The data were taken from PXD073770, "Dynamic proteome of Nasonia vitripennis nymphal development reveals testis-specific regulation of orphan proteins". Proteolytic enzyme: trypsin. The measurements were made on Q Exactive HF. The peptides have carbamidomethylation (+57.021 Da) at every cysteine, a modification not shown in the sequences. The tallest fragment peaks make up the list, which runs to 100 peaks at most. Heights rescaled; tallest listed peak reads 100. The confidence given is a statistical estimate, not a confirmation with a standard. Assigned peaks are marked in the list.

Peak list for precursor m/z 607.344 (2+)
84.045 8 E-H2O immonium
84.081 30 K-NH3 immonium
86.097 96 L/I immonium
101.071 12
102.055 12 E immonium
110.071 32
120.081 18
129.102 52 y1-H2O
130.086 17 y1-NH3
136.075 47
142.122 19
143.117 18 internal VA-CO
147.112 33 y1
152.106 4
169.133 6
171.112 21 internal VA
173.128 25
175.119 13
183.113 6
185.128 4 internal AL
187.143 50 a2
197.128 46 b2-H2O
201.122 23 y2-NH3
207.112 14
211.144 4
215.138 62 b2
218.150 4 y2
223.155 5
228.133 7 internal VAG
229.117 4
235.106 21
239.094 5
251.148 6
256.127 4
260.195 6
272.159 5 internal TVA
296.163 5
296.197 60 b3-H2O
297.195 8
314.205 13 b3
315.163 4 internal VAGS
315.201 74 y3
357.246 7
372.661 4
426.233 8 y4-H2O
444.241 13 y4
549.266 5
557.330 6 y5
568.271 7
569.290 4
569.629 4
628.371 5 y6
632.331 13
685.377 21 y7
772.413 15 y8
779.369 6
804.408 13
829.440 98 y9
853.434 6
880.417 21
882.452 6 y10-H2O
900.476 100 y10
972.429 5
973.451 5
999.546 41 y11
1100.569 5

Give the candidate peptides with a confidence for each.
LTVAGSGALEPAK (confidence 99%)